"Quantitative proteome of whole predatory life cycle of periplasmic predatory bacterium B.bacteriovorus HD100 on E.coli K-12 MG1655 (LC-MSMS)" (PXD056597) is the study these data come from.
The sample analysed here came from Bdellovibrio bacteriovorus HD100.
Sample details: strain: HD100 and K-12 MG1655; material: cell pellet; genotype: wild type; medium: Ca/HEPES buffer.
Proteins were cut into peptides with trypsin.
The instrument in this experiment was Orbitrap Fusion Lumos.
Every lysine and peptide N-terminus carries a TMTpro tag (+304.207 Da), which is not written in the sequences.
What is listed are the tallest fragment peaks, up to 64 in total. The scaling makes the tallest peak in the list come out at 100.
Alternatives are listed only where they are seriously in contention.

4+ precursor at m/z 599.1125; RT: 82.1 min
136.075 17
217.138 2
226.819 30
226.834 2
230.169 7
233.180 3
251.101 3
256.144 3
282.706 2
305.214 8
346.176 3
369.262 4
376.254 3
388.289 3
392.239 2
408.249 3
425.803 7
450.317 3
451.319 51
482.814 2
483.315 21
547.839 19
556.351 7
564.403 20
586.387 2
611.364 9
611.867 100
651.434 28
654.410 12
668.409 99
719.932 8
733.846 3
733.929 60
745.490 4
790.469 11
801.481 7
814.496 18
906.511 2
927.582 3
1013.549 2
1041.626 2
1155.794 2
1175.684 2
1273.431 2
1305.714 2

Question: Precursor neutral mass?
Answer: 2392.421 Da, the result of (m/z minus 1.00728) times 4.

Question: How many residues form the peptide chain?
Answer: Its length is 12 residues.

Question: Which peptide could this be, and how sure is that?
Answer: KLDEQLMIYSLK (very strong, 99%)

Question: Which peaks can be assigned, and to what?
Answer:
611.867 b5^2
668.409 b6^2
733.929 b7^2
451.319 y1
651.434 y3
483.315 b3^2
564.403 y2
547.839 b4^2
814.496 y4
136.075 immonium Y
790.469 b8^2
305.214 intact tag
425.803 b2^2
369.262 b1^2
927.582 y5
251.101 int YS
906.511 b10-H2O^2
282.706 y2^2

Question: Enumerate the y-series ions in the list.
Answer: y1, y2, y3, y4 and y5.